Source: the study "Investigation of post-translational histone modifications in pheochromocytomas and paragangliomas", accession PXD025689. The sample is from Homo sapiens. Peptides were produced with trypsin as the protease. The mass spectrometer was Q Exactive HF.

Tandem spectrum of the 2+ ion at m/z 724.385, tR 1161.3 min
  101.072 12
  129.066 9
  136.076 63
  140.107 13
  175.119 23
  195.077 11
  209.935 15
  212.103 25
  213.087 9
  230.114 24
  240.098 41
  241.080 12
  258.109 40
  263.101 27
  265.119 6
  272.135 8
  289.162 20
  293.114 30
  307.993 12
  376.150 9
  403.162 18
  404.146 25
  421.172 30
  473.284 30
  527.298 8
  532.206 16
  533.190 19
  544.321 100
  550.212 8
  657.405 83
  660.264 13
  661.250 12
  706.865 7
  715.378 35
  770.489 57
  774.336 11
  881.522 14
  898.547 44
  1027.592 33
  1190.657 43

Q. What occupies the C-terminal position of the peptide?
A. The residue is arginine (R).

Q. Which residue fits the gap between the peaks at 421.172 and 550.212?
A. Spacing 129.040 -> glutamate (E), residue mass 129.043.

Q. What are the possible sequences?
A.
1. QEYEQLIAK[Propionyl]NR: 90%

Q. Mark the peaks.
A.
544.321 → y4
657.405 → y5
136.076 → Y immonium
770.489 → y6
898.547 → y7
1190.657 → y9
240.098 → b2-H2O
258.109 → b2
715.378 → parent-H2O^2+
1027.592 → y8
473.284 → y3
293.114 → internal EY
421.172 → b3
404.146 → b3-NH3
230.114 → a2
175.119 → y1
289.162 → y2
533.190 → b4-NH3
403.162 → b3-H2O
532.206 → b4-H2O
881.522 → y7-NH3
660.264 → b5-H2O
101.072 → a1
241.080 → b2-NH3
661.250 → b5-NH3
774.336 → b6-NH3
527.298 → y4-NH3
550.212 → b4
272.135 → y2-NH3
265.119 → internal EY-CO